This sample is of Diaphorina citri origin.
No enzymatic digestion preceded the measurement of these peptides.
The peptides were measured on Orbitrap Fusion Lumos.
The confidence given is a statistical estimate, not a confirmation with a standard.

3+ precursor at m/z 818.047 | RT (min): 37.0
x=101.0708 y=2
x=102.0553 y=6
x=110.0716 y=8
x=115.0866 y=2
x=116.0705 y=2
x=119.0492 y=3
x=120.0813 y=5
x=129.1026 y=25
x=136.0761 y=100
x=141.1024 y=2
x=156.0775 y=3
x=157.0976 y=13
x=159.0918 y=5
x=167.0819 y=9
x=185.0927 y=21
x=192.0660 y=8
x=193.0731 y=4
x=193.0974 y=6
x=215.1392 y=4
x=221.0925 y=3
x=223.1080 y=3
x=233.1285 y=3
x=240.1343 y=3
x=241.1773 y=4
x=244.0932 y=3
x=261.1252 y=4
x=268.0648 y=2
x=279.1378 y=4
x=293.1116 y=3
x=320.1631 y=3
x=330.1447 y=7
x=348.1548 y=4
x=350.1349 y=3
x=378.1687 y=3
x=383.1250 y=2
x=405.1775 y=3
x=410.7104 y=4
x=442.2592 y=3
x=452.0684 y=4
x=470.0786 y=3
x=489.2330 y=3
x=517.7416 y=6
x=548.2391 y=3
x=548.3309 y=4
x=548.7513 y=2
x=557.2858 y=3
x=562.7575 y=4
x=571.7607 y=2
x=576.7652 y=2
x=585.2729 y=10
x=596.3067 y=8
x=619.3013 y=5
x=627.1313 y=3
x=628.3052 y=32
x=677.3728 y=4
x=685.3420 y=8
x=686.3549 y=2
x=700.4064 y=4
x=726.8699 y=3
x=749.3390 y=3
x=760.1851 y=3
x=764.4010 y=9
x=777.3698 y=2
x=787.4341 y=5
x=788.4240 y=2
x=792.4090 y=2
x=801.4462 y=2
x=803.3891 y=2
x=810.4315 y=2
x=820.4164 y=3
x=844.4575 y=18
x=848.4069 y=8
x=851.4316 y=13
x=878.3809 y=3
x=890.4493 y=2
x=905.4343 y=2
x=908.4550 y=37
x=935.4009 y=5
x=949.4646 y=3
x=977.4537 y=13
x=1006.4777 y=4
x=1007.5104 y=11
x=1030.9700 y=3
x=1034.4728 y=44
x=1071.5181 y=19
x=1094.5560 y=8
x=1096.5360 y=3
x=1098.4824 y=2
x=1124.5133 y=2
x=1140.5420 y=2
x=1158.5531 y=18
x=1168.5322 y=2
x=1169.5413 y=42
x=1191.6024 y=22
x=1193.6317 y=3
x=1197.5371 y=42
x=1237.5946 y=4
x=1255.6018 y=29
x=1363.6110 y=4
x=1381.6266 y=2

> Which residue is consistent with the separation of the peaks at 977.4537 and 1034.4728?
Gap: 57.0191 | Match: glycine (G) | Residue mass: 57.0215

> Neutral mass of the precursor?
Take the m/z, subtract 1.00728, multiply what remains by 3, and you get 2451.119 Da.

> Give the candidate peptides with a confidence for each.
VWRDGAYEGYPSYGSSERLM[Oxidation]I, probability 99%

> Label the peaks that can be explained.
  102.0553 immonium E
  136.0761 immonium Y
  157.0976 internal PS-CO
  159.0918 immonium W
  167.0819 internal PS-H2O
  185.0927 internal PS
  193.0974 internal GY-CO
  215.1392 y2-CH4SO
  221.0925 internal GY
  233.1285 internal YP-CO
  244.0932 internal DGA
  261.1252 internal YP
  279.1378 y2
  330.1447 internal YPS-H2O
  348.1548 internal YPS
  350.1349 internal YEG
  405.1775 internal GYPS
  442.2592 b3
  489.2330 b8++
  517.7416 b9++
  548.3309 y4
  557.2858 b4
  596.3067 y11-CH4SO++
  619.3013 y11-H2O++
  628.3052 y11++
  677.3728 y5
  685.3420 b6
  700.4064 y6-CH4SO
  764.4010 y6
  787.4341 y7-CH4SO
  820.4164 a7
  844.4575 y8-CH4SO
  848.4069 b7
  851.4316 y7
  890.4493 y8-H2O
  908.4550 y8
  977.4537 b8
  1006.4777 a9
  1030.9700 b18++
  1034.4728 b9
  1071.5181 y9
  1094.5560 y10-CH4SO
  1140.5420 y10-H2O
  1158.5531 y10
  1168.5322 y20-NH3++
  1169.5413 a10
  1191.6024 y11-CH4SO
  1197.5371 b10
  1237.5946 y11-H2O
  1255.6018 y11
  1363.6110 b12-H2O
  1381.6266 b12

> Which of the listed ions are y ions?
y2, y4, y5, y6, y7, y8, y9, y10 and y11.

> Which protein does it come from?
Uncharacterized protein LOC103523241 (LOC103523241, A0A1S3DSU7), residues 149 to 169.